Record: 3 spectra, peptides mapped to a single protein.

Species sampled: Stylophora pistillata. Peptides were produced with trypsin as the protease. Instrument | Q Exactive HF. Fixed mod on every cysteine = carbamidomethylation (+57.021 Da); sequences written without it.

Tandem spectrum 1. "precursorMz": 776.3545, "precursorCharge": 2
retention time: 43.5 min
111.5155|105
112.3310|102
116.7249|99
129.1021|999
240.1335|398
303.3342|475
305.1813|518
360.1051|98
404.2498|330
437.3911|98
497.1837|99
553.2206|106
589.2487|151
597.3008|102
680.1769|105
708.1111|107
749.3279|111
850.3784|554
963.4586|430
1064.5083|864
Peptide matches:
1. DDEKTITDDDVSAK (0.99)
Fragment matches: 129.1021 y1-H2O | 1064.5083 y10 | 850.3784 y8 | 305.1813 y3 | 963.4586 y9 | 404.2498 y4 | 589.2487 b5 | 749.3279 y7 | 360.1051 b3

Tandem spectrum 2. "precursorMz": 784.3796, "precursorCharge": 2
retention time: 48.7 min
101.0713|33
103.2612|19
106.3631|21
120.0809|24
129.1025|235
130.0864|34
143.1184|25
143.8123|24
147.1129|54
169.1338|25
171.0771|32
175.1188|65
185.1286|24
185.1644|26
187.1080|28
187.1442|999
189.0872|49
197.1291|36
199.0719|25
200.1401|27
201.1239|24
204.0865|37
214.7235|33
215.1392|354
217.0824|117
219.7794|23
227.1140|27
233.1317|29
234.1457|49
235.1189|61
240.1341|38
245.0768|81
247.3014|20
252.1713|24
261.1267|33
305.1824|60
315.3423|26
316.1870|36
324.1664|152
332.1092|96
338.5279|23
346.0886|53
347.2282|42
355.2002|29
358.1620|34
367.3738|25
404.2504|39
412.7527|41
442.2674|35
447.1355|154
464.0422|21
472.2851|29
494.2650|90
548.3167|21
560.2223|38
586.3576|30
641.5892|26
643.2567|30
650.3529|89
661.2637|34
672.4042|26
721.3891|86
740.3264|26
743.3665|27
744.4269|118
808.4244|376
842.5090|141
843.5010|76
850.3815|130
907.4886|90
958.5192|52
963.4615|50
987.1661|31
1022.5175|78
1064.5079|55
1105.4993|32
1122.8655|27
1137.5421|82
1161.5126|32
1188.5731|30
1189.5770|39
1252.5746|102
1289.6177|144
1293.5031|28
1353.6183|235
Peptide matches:
1. TITDDDVSAK(+27.99)M(+15.99)LSK (0.90)
Fragment matches: 187.1442 a2 | 808.4244 y7 | 215.1392 b2 | 129.1025 y1-H2O | 1353.6183 y12 | 447.1355 int. TDDD | 1289.6177 y12-CH4SO | 744.4269 y7-CH4SO | 217.0824 int. TD | 1252.5746 y11 | 332.1092 int. TDD | 494.2650 y4 | 907.4886 y8 | 650.3529 y5 | 721.3891 y6 | 1137.5421 y10 | 1022.5175 y9 | 147.1129 y1 | 346.0886 int. DDD | 958.5192 y9-CH4SO | 234.1457 y2 | 189.0872 int. TD-CO | 347.2282 y3 | 1189.5770 y11-CH4SO M+1 | 197.1291 b2-H2O | 316.1870 b3 | 130.0864 y1-NH3 | 661.2637 b6 | 261.1267 int. M(+15.99)L | 643.2567 b6-H2O | 1188.5731 y11-CH4SO | 586.3576 y5-CH4SO | 233.1317 int. M(+15.99)L-CO | 187.1080 int. VS | 199.0719 int. TD-H2O | 201.1239 int. LS

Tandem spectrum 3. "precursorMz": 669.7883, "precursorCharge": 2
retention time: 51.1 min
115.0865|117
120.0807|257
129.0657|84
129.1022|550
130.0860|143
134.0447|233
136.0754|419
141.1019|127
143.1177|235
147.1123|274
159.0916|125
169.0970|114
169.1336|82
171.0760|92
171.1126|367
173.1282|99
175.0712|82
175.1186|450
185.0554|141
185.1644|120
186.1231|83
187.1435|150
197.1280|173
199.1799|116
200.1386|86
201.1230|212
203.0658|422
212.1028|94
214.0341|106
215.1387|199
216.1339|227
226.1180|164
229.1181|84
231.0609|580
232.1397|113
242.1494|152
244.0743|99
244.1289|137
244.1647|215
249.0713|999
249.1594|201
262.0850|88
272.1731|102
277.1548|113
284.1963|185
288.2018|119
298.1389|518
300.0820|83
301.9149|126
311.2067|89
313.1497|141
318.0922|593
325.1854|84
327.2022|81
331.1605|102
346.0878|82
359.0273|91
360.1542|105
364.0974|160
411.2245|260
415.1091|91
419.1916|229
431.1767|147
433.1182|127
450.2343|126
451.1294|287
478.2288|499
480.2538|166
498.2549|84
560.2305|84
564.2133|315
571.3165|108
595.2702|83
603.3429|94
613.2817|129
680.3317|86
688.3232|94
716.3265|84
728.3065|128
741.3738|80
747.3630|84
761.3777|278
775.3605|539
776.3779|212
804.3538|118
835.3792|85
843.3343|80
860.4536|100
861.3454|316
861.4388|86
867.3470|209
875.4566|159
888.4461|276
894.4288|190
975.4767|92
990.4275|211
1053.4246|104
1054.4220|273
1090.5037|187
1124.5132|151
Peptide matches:
1. SKDFPAEISDDD (0.99)
Fragment matches: 249.0713 y2 | 318.0922 int. SDD | 231.0609 y2-H2O | 775.3605 b7 | 298.1389 int. PAE | 478.2288 b4 | 861.3454 y8 | 564.2133 y5 | 451.1294 y4 | 888.4461 b8 | 411.2245 int. PAEI | 120.0807 immonium F | 134.0447 y1 | 216.1339 b2 | 1090.5037 b10 | 364.0974 y3 | 431.1767 int. ISDD | 313.1497 b3-H2O | 613.2817 int. PAEISD | 433.1182 y4-H2O | 450.2343 a4 | 360.1542 int. DFP | 331.1605 b3 | 860.4536 a8 | 975.4767 b9 | 498.2549 int. PAEIS | 747.3630 a7 | 300.0820 int. SDD-H2O | 346.0878 y3-H2O | 843.3343 y8-H2O

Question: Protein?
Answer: Uncharacterized protein (AWC38_SpisGene4534, A0A2B4SQ90).

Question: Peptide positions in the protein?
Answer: DDEKTITDDDVSAK (33-46), TITDDDVSAKMLSK (37-50), SKDFPAEISDDD (226-237).

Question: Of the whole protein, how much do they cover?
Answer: The peptides include 30 of the 363 residues of the protein (8%).